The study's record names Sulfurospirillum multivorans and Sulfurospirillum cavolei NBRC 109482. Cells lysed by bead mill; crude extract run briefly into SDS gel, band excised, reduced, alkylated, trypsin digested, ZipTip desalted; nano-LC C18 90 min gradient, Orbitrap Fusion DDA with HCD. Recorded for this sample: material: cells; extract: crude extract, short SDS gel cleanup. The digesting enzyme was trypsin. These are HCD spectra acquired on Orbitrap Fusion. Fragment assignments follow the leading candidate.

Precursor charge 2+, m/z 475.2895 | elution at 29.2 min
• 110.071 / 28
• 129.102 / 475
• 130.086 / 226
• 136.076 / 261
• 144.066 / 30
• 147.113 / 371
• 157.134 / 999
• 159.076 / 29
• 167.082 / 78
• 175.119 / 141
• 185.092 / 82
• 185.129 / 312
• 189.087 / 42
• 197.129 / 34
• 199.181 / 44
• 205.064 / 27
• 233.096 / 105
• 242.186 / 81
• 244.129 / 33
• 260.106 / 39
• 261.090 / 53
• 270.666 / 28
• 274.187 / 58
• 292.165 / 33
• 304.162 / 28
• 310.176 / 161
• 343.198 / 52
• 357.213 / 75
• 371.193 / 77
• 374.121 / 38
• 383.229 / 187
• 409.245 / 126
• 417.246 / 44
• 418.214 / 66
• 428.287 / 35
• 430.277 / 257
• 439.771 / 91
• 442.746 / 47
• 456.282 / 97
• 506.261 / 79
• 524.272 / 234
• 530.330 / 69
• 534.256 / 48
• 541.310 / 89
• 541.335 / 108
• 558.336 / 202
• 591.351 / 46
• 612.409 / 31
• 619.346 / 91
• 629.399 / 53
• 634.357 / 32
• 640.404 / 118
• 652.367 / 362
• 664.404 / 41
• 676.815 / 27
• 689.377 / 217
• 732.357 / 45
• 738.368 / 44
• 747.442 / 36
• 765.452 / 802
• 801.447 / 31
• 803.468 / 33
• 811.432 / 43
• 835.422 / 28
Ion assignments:
ion	m/z
y1 +K	147.113
y2 +Y	310.176
y3 +V	409.245
y4 +D	524.272
y5 +K	652.367
y6 +L	765.452
y6++	383.229
y7++ +I	439.771
b2 +AI	185.129
b5 +LKD	541.335
b6 +V	640.404
b7 +Y	803.468
y1-H2O	129.102
y1-NH3	130.086
y2-H2O	292.165
y4-H2O	506.261
y5-H2O	634.357
y6-H2O	747.442
a2	157.134
a6	612.409
internal LK	242.186
internal KD	244.129
internal KDV	343.198
internal LKD	357.213
internal LKDV	456.282
immonium Y	136.076
Candidate sequences:
1) AILKDVYK | 0.99
Mods: none
Chemical formula: C45H76N10O12
Calculated monoisotopic mass: 948.5644 Da
Intensity explained: 69%
Cleavages seen: 7 of 7
Protein: Glutamate synthase [NADPH] large chain (gltB, A0AA86DZ09)
Observed mass: 948.564 Da
Residues the ladder does not order: none